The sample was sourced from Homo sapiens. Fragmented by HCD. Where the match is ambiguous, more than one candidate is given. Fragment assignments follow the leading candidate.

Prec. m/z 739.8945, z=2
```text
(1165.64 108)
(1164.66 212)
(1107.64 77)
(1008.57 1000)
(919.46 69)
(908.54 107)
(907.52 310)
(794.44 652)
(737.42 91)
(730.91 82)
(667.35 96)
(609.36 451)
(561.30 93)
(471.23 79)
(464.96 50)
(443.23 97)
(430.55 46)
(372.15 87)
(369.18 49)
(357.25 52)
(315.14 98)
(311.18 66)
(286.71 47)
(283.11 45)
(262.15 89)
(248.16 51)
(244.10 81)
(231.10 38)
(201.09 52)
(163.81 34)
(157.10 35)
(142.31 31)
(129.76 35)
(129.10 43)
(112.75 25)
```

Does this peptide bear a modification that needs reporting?
No.

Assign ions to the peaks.
129.10: internal-GV-CO, 157.10: internal-GV, 201.09: internal-EA, 244.10: b(3)+, 262.15: y(2)+, 315.14: b(4)+, 372.15: b(5)+, 443.23: a(6)+, 471.23: b(6)+, 609.36: y(5)+, 667.35: b(8)-H2O+, 737.42: y(6)+, 794.44: y(7)+, 907.52: y(8)+, 1008.57: y(9)+, 1107.64: y(10)+, 1164.66: y(11)+

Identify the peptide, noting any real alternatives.
* GGEAGVTLGQPHLSR (very strong)

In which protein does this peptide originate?
Eukaryotic translation initiation factor 2 subunit 3B (EIF2S3B, Q2VIR3), residues 3 to 17 (shared; other genes: 1).

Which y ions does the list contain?
y2, y5, y6, y7, y8, y9, y10 and y11.